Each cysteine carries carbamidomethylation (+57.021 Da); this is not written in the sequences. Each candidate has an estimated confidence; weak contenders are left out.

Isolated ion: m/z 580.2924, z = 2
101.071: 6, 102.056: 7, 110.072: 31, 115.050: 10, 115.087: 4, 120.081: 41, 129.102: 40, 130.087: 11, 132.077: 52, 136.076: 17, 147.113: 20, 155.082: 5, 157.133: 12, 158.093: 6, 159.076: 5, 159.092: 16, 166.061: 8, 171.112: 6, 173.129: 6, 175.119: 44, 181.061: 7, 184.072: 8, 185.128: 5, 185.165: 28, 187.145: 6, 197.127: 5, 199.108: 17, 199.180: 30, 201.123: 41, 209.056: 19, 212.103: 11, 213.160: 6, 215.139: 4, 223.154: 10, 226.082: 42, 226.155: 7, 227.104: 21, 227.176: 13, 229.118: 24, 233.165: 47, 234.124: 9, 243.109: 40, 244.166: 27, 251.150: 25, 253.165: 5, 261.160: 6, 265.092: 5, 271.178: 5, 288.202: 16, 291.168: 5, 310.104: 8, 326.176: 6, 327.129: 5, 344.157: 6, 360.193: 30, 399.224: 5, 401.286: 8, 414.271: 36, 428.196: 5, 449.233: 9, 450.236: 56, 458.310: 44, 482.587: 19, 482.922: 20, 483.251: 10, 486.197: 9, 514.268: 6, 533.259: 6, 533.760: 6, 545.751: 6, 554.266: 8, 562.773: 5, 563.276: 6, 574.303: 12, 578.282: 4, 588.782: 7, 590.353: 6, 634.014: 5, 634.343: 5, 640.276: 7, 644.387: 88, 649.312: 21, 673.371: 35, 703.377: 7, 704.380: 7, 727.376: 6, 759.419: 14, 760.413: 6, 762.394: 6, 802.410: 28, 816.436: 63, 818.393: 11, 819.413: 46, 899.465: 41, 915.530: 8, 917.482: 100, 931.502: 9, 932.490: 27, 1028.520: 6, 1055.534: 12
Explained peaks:
- 175.119: y1 +R
- 288.202: y2 +I
- 401.286: y3 +L
- 458.310: y4 +G
- 644.387: y5 +W
- 759.419: y6 +D
- 816.436: y7 +G
- 917.482: y8 +T
- 243.109: b2 +NQ
- 344.157: b3 +T
- 158.093: y1-NH3
- 271.178: y2-NH3
- 899.465: y8-H2O
- 450.236: y8-H2O^2+
- 1028.520: y9-NH3
- 514.268: y9-H2O^2+
- 226.082: b2-NH3
- 327.129: b3-NH3
- 101.071: immonium Q
- 159.092: immonium W
Candidates:
1. NQTGDWGLIR [strong]
Modified residues: none
Molecular formula: C50H78N16O16
Error: -6.8 ppm
Explained intensity: 35%
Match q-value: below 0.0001
Source protein: Uncharacterized protein (DPMN_005101, A0A9D4MPN3)
Position in protein: 84-93

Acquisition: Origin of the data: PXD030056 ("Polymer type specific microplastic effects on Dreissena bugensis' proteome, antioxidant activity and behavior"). Sample: Dreissena rostriformis bugensis. The digest was prepared with trypsin. Source instrument: Q Exactive HF-X.